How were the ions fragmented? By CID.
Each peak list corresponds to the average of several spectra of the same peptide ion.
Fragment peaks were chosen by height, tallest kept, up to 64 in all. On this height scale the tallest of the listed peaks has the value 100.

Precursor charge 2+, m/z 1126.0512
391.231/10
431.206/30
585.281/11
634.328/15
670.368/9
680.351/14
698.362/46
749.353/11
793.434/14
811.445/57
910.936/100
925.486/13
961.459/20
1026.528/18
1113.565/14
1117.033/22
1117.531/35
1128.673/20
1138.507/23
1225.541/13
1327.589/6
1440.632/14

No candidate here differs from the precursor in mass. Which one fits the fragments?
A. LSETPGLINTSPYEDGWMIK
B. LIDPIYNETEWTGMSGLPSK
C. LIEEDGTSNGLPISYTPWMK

A = LSETPGLINTSPYEDGWMIK. The matched b and y ions number 15 for A, 0 for B and 0 for C.

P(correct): 0.99
What each peak is:
- 391.231: y3
- 634.328: y5
- 749.353: y6
- 1138.507: y9
- 1225.541: y10
- 1440.632: y12
- 910.936: y16++
- 961.459: y17++
- 431.206: b4
- 585.281: b6
- 698.362: b7
- 811.445: b8
- 925.486: b9
- 1026.528: b10
- 1113.565: b11
- 680.351: b7-H2O
- 793.434: b8-H2O
- 670.368: a7
- 1117.033: precursor-H2O++
- 1117.531: precursor-NH3++